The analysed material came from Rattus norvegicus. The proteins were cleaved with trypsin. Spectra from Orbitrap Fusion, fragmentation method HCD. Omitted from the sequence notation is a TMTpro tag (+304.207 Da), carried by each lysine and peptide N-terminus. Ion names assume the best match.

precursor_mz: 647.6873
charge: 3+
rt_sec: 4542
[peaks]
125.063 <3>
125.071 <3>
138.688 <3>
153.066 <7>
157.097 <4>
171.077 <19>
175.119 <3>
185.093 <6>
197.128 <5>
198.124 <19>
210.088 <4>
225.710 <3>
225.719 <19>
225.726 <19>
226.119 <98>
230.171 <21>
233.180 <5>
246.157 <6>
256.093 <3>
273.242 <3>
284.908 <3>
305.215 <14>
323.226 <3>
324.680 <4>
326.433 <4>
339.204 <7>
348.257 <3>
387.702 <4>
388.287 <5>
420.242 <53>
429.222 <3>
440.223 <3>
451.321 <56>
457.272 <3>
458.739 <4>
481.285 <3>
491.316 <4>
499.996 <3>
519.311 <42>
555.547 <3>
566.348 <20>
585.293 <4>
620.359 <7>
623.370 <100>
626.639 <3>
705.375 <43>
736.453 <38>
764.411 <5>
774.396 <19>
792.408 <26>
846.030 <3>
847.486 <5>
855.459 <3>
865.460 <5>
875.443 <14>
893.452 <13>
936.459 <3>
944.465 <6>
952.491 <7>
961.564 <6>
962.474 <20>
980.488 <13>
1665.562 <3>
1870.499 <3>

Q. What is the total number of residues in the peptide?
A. Residue count: 13.

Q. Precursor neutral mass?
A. 1940.040 Da; that is (m/z − 1.00728) times 3.

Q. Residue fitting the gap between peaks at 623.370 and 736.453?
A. Here the gap is 113.083, a match for leucine or isoleucine (L/I) with its residue mass of 113.084.

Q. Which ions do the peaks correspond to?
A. 157.097 internal-SP-CO; 185.093 internal-SP; 198.124 internal-PQ-CO; 226.119 internal-PQ; 305.215 tag ion; 339.204 internal-PQI; 420.242 b_1+; 451.321 y_1+; 481.285 y_6++; 491.316 a_2+; 519.311 b_2+; 566.348 y_2+; 620.359 a_3+; 623.370 y_3+; 705.375 b_4+; 736.453 y_4+; 764.411 a_5+; 774.396 b_5-H2O+; 792.408 b_5+; 847.486 y_5-NH3+; 865.460 a_6+; 875.443 b_6-H2O+; 893.452 b_6+; 952.491 a_7+; 961.564 y_6+; 962.474 b_7-H2O+; 980.488 b_7+

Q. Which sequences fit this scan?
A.
#1 DVEGSTSPQIGDK [99%]

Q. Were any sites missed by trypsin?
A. None.

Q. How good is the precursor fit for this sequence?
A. The computed m/z is 647.6855; the error is therefore +2.7 ppm.